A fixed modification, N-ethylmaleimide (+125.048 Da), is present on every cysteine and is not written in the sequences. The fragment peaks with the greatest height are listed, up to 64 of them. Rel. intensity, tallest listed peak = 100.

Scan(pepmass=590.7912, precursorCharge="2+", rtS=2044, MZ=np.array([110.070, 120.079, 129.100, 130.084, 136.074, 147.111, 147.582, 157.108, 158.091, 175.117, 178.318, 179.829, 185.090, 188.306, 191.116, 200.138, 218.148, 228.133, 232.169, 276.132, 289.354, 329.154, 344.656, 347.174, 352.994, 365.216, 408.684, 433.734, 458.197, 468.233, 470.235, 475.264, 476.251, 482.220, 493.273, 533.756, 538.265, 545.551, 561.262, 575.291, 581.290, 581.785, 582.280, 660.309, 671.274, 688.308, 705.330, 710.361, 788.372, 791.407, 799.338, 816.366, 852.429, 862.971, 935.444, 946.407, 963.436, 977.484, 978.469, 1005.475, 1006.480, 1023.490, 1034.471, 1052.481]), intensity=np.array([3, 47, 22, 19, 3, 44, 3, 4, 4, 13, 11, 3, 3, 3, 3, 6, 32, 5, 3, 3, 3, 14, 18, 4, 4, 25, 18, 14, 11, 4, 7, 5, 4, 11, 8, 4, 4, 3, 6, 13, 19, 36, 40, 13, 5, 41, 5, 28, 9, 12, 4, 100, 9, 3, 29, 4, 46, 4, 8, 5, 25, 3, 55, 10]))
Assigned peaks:
- 120.079: imm. F
- 129.100: y1-H2O
- 130.084: y1-NH3
- 147.111: y1
- 200.138: y2-H2O
- 218.148: y2
- 228.133: VQ internal
- 276.132: QF internal
- 329.154: b3
- 344.656: b6 2+
- 365.216: y3
- 408.684: b7 2+
- 458.197: b4
- 475.264: y4-H2O
- 476.251: y4-NH3
- 482.220: b8 2+
- 493.273: y4
- 581.785: p-H2O 2+
- 582.280: p-NH3 2+
- 660.309: a6
- 671.274: b6-NH3
- 688.308: b6
- 788.372: a7
- 799.338: b7-NH3
- 816.366: b7
- 852.429: y7
- 946.407: b8-NH3
- 963.436: b8
- 1006.480: y9-H2O
- 1034.471: b9
Candidate: RGDEMVQFAK
Certainty: near certain
Modifications: none | Molecular formula: C50H81N15O16S | Theoretical neutral mass: 1179.5706 Da | Error: -2.4 ppm

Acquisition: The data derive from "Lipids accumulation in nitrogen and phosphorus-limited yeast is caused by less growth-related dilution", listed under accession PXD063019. The study's record names Yarrowia lipolytica and Rhodotorula toruloides. Recorded for this sample: strain: IFO0880; material: cells; method: label-free data-dependent acquisition, Orbitrap Fusion Lumos. Digestion protease: trypsin. Dissociation method: HCD.